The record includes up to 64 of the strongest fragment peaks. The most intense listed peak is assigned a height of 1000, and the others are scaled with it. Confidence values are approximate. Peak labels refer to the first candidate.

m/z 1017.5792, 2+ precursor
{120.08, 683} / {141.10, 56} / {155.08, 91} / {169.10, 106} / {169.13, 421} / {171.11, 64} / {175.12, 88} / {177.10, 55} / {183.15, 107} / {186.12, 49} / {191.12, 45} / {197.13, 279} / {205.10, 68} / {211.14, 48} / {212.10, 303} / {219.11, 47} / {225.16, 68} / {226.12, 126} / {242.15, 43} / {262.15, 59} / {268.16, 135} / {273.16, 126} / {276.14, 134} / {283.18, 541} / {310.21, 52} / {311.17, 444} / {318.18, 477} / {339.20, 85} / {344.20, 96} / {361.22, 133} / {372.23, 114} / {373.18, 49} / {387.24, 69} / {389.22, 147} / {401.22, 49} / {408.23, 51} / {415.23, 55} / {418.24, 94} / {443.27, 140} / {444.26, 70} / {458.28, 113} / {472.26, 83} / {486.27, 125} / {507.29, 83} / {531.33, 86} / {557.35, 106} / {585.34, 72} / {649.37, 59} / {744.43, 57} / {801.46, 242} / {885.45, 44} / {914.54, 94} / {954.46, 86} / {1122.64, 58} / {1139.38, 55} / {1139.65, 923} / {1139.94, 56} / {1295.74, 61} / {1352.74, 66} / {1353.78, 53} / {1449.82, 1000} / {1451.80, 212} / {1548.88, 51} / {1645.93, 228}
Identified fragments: 120.08 -> imm. F | 141.10 -> int AP-CO | 155.08 -> int PG | 169.10 -> int AP | 169.13 -> int PV-CO | 171.11 -> b2 | 175.12 -> y1 | 177.10 -> int GF-CO | 191.12 -> int FA-CO | 197.13 -> int PV | 205.10 -> int GF | 212.10 -> int PGG | 219.11 -> int FA | 226.12 -> int PQ | 242.15 -> int QL | 262.15 -> y2 | 268.16 -> int APV | 276.14 -> int GFA | 311.17 -> int VPGG | 318.18 -> b3 | 339.20 -> int PQL | 344.20 -> y3-NH3 | 361.22 -> y3 | 373.18 -> int GFAP | 389.22 -> b4 | 401.22 -> y4-NH3 | 408.23 -> int PVPGG | 415.23 -> int FAPV | 418.24 -> y4 | 458.28 -> a5 | 486.27 -> b5 | 507.29 -> int PVPGGV | 531.33 -> y5 | 557.35 -> a6 | 585.34 -> b6 | 744.43 -> y8 | 801.46 -> y9 | 914.54 -> y10 | 1122.64 -> y12-NH3 | 1139.65 -> y12 | 1295.74 -> y14 | 1449.82 -> y16 | 1548.88 -> y17 | 1645.93 -> y18
What it could be:
  IGFAPVPGGVPQLGGGVLGVSR, 99%
PTMs: none; Elemental formula: C93H152N26O25; Calculated monoisotopic mass: 2033.1422 Da; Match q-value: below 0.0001; Taxon: Proteus mirabilis; Neutral mass: 2033.144 Da; Residues the ladder does not order: I1-G2, P7-G8, G9-V10, P11-Q12, G15-V17

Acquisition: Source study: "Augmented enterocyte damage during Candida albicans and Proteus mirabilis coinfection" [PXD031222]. The study's record names Candida albicans and Proteus mirabilis HI4320. The protease used was trypsin. Run on Q Exactive HF.